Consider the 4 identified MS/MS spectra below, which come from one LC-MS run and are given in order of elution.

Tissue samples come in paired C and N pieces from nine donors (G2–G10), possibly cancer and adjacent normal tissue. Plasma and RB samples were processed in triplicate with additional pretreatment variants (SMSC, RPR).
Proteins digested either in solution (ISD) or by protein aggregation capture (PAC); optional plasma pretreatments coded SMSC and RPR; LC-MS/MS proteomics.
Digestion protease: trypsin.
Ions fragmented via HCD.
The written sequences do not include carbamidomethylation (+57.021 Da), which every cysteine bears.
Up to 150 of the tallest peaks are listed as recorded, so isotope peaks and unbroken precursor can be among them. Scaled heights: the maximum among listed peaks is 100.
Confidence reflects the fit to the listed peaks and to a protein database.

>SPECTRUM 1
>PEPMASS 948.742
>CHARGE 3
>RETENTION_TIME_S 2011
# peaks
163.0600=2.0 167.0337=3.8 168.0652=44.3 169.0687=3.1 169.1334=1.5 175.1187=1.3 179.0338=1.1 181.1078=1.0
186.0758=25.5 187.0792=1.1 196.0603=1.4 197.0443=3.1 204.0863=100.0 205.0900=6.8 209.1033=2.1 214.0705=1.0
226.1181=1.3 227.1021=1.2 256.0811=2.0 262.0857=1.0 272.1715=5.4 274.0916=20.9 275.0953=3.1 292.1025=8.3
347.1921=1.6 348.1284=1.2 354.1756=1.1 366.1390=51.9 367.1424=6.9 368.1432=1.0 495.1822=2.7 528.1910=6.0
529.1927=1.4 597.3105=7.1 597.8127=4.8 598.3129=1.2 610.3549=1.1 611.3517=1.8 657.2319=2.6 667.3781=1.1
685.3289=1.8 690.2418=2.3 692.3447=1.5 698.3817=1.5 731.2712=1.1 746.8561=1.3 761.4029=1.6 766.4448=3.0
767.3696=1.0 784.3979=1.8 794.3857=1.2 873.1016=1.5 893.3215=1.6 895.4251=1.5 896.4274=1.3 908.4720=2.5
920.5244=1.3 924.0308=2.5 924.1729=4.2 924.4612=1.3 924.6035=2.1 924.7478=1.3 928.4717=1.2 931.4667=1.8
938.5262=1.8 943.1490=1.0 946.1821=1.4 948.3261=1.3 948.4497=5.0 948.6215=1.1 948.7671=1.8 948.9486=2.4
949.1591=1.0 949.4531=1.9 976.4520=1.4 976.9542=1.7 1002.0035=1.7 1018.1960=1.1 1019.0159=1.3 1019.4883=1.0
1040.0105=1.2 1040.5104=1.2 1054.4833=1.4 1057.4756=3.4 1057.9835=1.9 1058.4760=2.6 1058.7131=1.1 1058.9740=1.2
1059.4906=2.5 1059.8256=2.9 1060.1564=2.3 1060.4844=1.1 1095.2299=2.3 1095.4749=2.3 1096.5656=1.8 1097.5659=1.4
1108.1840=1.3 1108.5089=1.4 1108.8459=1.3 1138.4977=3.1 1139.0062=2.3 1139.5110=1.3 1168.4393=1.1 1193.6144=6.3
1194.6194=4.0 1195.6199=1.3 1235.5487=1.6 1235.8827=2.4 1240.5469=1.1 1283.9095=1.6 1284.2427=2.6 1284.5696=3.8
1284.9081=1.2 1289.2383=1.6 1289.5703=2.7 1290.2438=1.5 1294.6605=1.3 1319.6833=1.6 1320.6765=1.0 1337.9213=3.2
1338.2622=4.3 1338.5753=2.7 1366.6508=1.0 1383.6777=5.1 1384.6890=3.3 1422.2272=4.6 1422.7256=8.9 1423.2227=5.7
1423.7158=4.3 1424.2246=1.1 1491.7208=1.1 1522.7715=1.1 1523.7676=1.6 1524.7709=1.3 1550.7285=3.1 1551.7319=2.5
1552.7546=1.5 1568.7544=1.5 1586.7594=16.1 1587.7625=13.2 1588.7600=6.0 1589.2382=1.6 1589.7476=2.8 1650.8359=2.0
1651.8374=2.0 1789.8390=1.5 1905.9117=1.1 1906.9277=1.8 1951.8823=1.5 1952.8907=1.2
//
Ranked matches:
1) NM[+15.9949]TLFSDLVAEK carrying about 1461 Da of N-glycan of unsettled composition	strong, 90%
Matched peaks: ox HexNAc-2H2O (168.07), ox HexNAc-2H2O+i (169.07), ox HexNAc-H2O (186.08), ox HexNAc-H2O+i (187.08), ox HexNAc (204.09), ox HexNAc+i (205.09), b2 (262.09), y3 (347.19), ox HexHexNAc (366.14), ox HexHexNAc+i (367.14), ox HexHexNAc+2i (368.14), ox Hex2HexNAc (528.19), ox Hex2HexNAc+i (529.19), Y0^2 (692.34), y7 (761.40), Y2^2 (895.43), y8 (908.47), Y3^2 (976.45), Y3^2+i (976.95), b9-H2O (1019.49), Y4^2 (1057.48), Y4^2+i (1057.98), Y4^2+2i (1058.48), Y4^2+3i (1058.97), Y5^2 (1138.50), Y5^2+i (1139.01), Y5^2+2i (1139.51), Y0 (1383.68), Y0+i (1384.69), Y1 (1586.76), Y1+i (1587.76), Y1+2i (1588.76), Y2 (1789.84), Y3 (1951.88), Y3+i (1952.89)

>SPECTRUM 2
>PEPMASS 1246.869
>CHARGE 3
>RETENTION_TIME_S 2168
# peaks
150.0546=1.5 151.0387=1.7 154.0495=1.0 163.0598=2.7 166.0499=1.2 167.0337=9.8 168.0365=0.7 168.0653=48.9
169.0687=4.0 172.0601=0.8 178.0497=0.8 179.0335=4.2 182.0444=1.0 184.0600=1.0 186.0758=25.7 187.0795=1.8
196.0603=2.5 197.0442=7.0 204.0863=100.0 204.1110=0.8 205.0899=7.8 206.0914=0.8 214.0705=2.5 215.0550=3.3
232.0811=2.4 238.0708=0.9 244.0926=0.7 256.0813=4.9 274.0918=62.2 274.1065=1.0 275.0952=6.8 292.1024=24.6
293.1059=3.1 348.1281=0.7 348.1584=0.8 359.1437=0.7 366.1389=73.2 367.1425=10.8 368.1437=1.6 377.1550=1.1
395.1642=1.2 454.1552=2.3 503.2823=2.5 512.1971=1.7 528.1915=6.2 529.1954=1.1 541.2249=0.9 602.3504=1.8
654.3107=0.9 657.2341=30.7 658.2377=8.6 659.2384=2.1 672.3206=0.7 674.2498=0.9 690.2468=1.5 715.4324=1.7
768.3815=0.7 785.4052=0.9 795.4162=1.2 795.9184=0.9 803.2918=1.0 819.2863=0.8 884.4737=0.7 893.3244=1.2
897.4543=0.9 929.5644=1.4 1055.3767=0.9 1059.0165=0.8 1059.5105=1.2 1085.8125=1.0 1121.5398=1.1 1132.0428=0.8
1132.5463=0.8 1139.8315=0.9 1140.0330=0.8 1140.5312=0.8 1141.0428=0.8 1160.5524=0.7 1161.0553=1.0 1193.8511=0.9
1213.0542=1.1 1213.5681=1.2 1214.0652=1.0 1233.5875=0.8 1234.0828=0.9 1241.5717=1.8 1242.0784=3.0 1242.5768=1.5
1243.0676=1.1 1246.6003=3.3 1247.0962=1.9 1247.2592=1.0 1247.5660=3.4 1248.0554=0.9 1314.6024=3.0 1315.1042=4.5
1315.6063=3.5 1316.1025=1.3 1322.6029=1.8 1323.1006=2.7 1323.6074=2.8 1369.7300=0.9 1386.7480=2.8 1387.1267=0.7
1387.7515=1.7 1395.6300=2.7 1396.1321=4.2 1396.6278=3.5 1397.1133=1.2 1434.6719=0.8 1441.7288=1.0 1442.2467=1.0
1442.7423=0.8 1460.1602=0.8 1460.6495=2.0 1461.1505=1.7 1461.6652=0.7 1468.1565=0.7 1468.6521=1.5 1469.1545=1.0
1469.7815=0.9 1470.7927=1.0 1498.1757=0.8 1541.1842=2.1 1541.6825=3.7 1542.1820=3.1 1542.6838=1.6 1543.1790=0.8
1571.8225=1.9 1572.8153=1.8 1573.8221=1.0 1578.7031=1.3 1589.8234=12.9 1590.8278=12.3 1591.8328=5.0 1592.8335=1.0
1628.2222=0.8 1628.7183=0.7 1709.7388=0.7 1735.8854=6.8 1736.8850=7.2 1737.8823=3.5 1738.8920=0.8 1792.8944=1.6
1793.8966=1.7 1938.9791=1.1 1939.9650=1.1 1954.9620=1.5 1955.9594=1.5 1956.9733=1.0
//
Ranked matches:
1) EVN[+2350.8304]DTLLVNELK at M+1	strong, 90%
Calculated monoisotopic mass: 3736.5706 Da; Bond coverage: 4 of 11
Matched peaks: ox HexNAc-2H2O (168.07), ox HexNAc-2H2O+i (169.07), ox HexNAc-H2O (186.08), ox HexNAc-H2O+i (187.08), ox HexNAc (204.09), ox HexNAc+i (205.09), ox HexNAc+2i (206.09), int. NE (244.09), ox NeuAc-H2O (274.09), ox NeuAc-H2O+i (275.10), ox NeuAc (292.10), ox NeuAc+i (293.11), ox HexHexNAc (366.14), ox HexHexNAc+i (367.14), ox HexHexNAc+2i (368.14), y4 (503.28), ox HexHexNAcFuc (512.20), ox Hex2HexNAc (528.19), ox Hex2HexNAc+i (529.20), y5 (602.35), ox HexHexNAcNeuAc (657.23), ox HexHexNAcNeuAc+i (658.24), ox HexHexNAcNeuAc+2i (659.24), y6 (715.43), Y1^2 (795.42), Y1^2+i (795.92), y8 (929.56), Y0 (1386.75), Y0+i (1387.75), Y1 (1589.82), Y1+i (1590.83), Y1+2i (1591.83), Y1+3i (1592.83), Y1+Fuc (1735.89), Y1+Fuc+i (1736.89), Y1+Fuc+2i (1737.88), Y1+Fuc+3i (1738.89), Y2 (1792.89), Y2+i (1793.90), Y2+Fuc (1938.98), Y3 (1954.96), Y3+i (1955.96), Y3+2i (1956.97)

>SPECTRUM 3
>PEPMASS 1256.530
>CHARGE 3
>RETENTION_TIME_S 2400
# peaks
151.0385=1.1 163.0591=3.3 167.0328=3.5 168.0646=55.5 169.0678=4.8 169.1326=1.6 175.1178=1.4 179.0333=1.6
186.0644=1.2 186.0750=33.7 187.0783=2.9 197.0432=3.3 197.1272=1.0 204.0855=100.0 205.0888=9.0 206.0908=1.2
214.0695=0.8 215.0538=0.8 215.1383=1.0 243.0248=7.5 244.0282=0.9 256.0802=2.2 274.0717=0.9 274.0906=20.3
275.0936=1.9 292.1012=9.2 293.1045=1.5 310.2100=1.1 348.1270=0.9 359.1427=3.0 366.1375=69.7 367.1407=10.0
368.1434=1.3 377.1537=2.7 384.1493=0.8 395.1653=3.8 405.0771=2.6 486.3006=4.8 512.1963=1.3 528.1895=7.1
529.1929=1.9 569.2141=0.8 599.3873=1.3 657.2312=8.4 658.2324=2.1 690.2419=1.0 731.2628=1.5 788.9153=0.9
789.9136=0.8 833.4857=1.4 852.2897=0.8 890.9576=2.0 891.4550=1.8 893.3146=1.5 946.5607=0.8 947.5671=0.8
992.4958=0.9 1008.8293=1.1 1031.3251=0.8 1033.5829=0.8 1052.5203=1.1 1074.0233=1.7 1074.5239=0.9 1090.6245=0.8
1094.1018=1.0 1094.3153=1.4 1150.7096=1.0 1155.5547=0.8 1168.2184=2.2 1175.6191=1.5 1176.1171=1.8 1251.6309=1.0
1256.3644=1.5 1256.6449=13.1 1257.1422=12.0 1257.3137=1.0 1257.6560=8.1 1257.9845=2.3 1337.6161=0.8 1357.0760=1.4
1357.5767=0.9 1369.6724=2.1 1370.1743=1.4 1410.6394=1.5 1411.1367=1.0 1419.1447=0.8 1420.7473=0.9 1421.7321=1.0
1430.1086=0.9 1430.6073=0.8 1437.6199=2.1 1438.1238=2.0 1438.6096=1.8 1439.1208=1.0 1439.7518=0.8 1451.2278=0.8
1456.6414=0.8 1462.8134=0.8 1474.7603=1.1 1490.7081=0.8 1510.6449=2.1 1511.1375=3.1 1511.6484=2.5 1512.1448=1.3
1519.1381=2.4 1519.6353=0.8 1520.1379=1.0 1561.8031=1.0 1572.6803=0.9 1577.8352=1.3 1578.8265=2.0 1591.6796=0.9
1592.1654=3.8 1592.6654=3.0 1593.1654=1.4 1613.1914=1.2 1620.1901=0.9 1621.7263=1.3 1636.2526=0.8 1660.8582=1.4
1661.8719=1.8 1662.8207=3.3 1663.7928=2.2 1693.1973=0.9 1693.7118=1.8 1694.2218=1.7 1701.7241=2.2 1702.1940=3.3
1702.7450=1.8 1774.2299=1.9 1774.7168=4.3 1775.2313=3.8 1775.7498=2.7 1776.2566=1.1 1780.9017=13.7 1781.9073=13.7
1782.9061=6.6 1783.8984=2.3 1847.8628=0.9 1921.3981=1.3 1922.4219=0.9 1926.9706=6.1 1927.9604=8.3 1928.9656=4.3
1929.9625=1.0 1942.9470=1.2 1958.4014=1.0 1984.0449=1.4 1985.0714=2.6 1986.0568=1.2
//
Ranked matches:
1) MIENGSLSFLPTLR carrying about 2189 Da of N-glycan of unsettled composition, taking the precursor as the M+1 isotope peak	strong, 90%
Matched peaks: ox HexNAc-2H2O (168.06), ox HexNAc-2H2O+i (169.07), y1 (175.12), ox HexNAc-H2O (186.08), ox HexNAc-H2O+i (187.08), int. TL-H2O (197.13), ox HexNAc (204.09), ox HexNAc+i (205.09), ox HexNAc+2i (206.09), int. TL (215.14), ox HexHexNAc (366.14), ox HexHexNAc+i (367.14), ox HexHexNAc+2i (368.14), y4 (486.30), ox Hex2HexNAc (528.19), ox Hex2HexNAc+i (529.19), y5 (599.39), y7 (833.49), Y1^2 (890.96), Y1^2+i (891.46), Y0 (1577.84), Y0+i (1578.83), Y1 (1780.90), Y1+i (1781.91), Y1+2i (1782.91), Y1+3i (1783.90)

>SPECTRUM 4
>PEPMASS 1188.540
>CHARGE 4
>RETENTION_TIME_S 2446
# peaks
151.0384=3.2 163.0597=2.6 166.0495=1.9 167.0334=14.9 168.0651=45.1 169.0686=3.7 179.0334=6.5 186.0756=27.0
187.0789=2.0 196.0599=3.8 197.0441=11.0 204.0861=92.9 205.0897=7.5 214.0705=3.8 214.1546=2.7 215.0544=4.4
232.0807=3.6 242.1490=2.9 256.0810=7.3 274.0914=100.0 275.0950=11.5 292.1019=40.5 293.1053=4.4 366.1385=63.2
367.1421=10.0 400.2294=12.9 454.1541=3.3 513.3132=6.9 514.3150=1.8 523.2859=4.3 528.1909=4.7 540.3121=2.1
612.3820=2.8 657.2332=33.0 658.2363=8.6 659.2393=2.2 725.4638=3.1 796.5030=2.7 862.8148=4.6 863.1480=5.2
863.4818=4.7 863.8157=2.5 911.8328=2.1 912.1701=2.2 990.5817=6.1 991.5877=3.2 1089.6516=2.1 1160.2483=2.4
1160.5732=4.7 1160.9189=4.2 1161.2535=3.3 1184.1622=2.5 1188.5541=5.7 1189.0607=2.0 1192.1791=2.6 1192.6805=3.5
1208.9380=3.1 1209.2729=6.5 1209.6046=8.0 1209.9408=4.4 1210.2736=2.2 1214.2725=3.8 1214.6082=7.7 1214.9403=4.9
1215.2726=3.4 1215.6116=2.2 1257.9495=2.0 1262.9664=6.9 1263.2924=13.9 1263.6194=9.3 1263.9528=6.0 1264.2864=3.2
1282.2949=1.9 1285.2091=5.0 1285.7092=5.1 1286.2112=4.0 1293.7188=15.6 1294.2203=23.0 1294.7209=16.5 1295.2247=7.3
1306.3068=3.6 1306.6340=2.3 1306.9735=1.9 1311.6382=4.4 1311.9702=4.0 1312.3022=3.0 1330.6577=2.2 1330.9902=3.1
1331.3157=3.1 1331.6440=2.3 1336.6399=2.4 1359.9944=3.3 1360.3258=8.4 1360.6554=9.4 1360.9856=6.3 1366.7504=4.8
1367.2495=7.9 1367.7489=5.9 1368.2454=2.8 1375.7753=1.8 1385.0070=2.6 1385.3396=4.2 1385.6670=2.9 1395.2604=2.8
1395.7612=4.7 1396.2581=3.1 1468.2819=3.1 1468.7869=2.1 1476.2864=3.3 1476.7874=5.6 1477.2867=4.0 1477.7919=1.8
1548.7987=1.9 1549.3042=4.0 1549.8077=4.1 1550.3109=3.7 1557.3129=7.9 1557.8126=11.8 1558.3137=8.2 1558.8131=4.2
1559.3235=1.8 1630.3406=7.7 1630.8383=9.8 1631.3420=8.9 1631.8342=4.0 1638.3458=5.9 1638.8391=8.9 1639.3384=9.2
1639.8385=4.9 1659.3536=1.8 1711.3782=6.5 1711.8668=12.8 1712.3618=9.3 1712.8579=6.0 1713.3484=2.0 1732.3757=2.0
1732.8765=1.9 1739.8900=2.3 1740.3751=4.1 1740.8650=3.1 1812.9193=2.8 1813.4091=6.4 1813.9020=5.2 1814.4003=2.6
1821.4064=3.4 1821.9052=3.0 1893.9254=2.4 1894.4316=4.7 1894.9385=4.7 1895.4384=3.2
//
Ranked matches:
1) QLINALQINNTAVGHALVLPAGR carrying about 2367 Da of N-glycan of unsettled composition, taking the precursor as the M+1 isotope peak	strong, 90%
Matched peaks: ox HexNAc-2H2O (168.07), ox HexNAc-2H2O+i (169.07), ox HexNAc-H2O (186.08), ox HexNAc-H2O+i (187.08), ox HexNAc (204.09), ox HexNAc+i (205.09), a2 (214.15), b2 (242.15), ox NeuAc-H2O (274.09), ox NeuAc-H2O+i (275.10), ox NeuAc (292.10), ox NeuAc+i (293.11), ox HexHexNAc (366.14), ox HexHexNAc+i (367.14), y4 (400.23), y5 (513.31), y5+i (514.32), b5-NH3 (523.29), ox Hex2HexNAc (528.19), b5 (540.31), y6 (612.38), ox HexHexNAcNeuAc (657.23), ox HexHexNAcNeuAc+i (658.24), ox HexHexNAcNeuAc+2i (659.24), y7 (725.46), y8 (796.50), Y1^3 (862.81), Y1^3+i (863.15), Y1^3+2i (863.48), Y1^3+3i (863.82), y10 (990.58), y10+i (991.59), y11 (1089.65), Y0^2 (1192.18), Y0^2+i (1192.68), Y1^2 (1293.72), Y1^2+i (1294.22), Y1^2+2i (1294.72), Y1^2+3i (1295.22), y14 (1375.78), Y2^2 (1395.26), Y2^2+i (1395.76), Y2^2+2i (1396.26), Y3^2 (1476.29), Y3^2+i (1476.79), Y3^2+2i (1477.29), Y3^2+3i (1477.79), Y4^2 (1557.31), Y4^2+i (1557.81), Y4^2+2i (1558.31), Y4^2+3i (1558.81), Y5^2 (1638.35), Y5^2+i (1638.84), Y5^2+2i (1639.34), Y5^2+3i (1639.84)